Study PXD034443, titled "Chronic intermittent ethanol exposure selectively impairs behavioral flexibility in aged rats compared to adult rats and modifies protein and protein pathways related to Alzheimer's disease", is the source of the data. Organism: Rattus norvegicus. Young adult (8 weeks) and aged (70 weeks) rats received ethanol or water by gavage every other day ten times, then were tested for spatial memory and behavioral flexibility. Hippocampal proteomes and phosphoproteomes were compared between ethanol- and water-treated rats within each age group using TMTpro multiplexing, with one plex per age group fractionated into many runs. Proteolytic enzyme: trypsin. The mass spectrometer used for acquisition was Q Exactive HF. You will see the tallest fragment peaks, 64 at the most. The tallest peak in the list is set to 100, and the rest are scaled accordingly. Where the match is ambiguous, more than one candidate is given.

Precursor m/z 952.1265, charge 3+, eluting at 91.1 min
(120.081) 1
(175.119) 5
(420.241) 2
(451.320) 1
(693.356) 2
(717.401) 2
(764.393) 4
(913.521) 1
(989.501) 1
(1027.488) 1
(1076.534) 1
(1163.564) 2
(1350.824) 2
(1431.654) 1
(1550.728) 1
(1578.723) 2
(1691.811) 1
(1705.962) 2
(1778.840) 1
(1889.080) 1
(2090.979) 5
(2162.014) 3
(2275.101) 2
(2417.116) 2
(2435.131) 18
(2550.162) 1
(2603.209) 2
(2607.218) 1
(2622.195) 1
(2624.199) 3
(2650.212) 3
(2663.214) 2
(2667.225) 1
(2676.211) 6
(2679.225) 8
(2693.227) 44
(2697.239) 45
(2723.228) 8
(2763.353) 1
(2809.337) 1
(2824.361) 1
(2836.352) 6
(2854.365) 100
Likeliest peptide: none found